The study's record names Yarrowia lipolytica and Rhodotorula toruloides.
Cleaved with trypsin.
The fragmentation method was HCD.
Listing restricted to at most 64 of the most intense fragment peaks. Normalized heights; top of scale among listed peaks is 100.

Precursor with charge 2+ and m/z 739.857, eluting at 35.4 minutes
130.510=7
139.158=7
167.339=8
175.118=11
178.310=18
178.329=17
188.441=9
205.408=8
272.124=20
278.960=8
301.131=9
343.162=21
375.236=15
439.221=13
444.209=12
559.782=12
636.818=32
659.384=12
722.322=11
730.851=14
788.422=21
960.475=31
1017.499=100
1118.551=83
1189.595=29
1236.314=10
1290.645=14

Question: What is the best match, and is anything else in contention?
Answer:
* TSTATGGDENGLLSR 99%

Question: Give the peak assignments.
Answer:
- y1, 175.118
- b3-H2O, 272.124
- b4-H2O, 343.162
- y3, 375.236
- b5-H2O, 444.209
- y11++, 559.782
- y13-H2O++, 636.818
- y6, 659.384
- precursor-H2O++, 730.851
- y7, 788.422
- y9, 960.475
- y10, 1017.499
- y11, 1118.551
- y12, 1189.595
- y13, 1290.645

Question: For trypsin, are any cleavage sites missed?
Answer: There are none.

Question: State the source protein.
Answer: Exocyst complex protein EXO70 (FGENESH: predicted gene_3.555, A0A0K3CBH8, Rhodotorula toruloides), residues 454 to 468.